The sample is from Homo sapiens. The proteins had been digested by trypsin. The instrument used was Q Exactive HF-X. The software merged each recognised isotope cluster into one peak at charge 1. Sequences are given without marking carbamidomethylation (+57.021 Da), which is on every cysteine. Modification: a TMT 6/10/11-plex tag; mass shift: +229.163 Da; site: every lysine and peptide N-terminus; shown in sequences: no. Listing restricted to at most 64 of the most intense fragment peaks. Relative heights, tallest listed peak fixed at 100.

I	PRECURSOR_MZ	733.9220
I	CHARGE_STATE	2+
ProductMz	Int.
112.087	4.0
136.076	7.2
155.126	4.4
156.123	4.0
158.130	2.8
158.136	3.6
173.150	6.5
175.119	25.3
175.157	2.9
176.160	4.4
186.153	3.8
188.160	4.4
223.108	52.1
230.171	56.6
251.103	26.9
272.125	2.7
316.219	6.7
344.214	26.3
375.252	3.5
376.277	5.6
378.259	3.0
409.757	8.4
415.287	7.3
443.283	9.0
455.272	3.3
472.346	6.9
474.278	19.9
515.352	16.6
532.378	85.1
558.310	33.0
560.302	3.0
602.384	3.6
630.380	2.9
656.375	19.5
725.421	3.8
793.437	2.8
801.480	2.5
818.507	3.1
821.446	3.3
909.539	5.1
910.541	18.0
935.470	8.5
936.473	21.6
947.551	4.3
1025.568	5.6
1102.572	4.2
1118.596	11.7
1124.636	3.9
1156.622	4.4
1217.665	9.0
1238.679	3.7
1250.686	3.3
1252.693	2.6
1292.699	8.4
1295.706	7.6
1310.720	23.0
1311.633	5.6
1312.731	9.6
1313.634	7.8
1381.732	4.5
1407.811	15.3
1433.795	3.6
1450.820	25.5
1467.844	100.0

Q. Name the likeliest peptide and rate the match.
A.
1. NVDVYDKR | 0.95

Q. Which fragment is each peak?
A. 112.087 Imm-R-NH3 | 136.076 Imm-Y | 175.119 y1 | 230.171 tag ion | 316.219 a1 | 344.214 b1 | 415.287 a2 | 443.283 b2 | 455.272 y5++ | 515.352 y2-NH3 | 532.378 y2 | 558.310 b3 | 630.380 y3-NH3 | 793.437 y4-NH3 | 909.539 y5 | 935.470 b6